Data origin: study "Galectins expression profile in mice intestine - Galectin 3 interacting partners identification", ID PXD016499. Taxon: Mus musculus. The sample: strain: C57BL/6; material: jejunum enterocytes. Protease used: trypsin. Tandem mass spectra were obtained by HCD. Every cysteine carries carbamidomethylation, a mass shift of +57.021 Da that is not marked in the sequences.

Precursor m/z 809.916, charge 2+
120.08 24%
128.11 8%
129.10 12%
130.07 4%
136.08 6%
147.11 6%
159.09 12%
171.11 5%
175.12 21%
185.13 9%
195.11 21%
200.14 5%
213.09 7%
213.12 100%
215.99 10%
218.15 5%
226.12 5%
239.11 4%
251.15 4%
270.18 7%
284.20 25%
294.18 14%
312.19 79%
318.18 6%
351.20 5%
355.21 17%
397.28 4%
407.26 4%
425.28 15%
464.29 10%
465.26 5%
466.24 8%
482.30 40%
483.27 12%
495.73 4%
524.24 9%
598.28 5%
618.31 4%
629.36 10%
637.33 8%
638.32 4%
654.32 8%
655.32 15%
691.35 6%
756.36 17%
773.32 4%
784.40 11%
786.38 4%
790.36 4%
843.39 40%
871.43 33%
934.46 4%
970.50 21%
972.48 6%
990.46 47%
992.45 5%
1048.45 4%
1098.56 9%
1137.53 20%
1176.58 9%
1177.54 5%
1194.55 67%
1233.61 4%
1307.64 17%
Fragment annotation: 147.11: y1 +K; 218.15: y2 +A; 355.21: y3 +H; 655.32: y6 +GDQ; 756.36: y7 +T; 843.39: y8 +S; 990.46: y9 +F; 495.73: y9 2+; 1137.53: y10 +F; 1194.55: y11 +G; 1307.64: y12 +L; 654.32: y12 2+; 213.12: b2 +[+42.0106]-LG; 312.19: b3 +V; 425.28: b4 +L; 482.30: b5 +G; 629.36: b6 +F; 129.10: y1-H2O; 200.14: y2-H2O; 465.26: y4-H2O; 466.24: y4-NH3; 1177.54: y11-NH3; 195.11: b2-H2O; 294.18: b3-H2O; 407.26: b4-H2O; 464.29: b5-H2O; 128.11: a1; 185.13: a2; 284.20: a3; 397.28: a4; 171.11: internal LG; 270.18: internal GVL; 318.18: internal LGF; 120.08: imm(F)
First choice: [+42.0106]-LGVLGFFSTGDQHAK
Certainty: 85%
PTMs: acetylation on the N-terminus
Formula: C74H111N19O22
Calculated mass: 1617.8151 Da
Share of listed intensity explained: 73%
Stretches of unproven order: L1-G2, G10-Q12